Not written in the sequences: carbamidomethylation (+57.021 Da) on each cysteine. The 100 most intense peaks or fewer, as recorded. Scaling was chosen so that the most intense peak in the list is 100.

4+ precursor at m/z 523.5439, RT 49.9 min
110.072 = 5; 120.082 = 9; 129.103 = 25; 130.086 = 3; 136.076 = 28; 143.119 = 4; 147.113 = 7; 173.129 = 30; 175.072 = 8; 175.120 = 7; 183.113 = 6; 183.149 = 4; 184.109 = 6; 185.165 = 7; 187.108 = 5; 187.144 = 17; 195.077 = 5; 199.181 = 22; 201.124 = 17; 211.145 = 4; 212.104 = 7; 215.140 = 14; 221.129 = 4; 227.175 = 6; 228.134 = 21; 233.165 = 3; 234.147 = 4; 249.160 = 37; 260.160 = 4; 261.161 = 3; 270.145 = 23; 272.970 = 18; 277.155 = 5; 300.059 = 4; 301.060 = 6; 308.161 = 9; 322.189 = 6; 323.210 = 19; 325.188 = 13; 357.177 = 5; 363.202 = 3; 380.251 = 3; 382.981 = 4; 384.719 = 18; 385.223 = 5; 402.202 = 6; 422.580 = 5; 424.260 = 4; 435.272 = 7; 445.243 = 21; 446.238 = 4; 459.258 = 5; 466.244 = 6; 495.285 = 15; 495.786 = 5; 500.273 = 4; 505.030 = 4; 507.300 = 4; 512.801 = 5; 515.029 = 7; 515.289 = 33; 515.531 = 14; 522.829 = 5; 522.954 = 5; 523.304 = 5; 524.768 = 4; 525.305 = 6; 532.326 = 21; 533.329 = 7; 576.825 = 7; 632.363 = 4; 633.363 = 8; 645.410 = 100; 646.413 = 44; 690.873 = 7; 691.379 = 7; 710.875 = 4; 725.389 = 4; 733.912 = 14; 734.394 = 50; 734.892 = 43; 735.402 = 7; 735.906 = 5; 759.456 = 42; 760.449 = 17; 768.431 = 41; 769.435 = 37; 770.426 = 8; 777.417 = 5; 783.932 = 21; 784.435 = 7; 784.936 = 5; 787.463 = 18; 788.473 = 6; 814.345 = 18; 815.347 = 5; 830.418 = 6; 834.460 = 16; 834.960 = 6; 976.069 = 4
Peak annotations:
mz,ion
147.113,y1+ +K
234.147,y2+ +S
445.243,y4+ +PN
787.463,y7+ +TLK
576.825,y10++ +Q[+0.9840]HV
633.363,y11++ +L
422.580,y11+++
690.873,y12++ +D
734.394,y13++ +S
783.932,y14++ +V
834.460,y15++ +T
212.104,b2+ +NP
325.188,b3+ +L
424.260,b4+ +V
525.305,b5+ +T
129.103,y1-H2O+
130.086,y1-NH3+
725.389,y13-H2O++
195.077,b2-NH3+
308.161,b3-NH3+
507.300,b5-H2O+
184.109,a2+
110.072,imm. H
691.379,y12++ isotope
734.892,y13++ isotope
784.435,y14++ isotope
784.936,y14++ 2nd isotope
788.473,y7+ isotope
834.960,y15++ isotope
Sequence: NPLVTVSDLQ[+0.9840]HVTLKPNSK
Reliability: high
PTMs: deamidation on Q10
Formula: C92H155N25O30
Theoretical neutral mass: 2090.1372 Da
Precursor error: +4.5 ppm
Intensity explained: 27%
Species: Homo sapiens

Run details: Organism: Homo sapiens. The proteins had been digested by trypsin. Fragmented by HCD.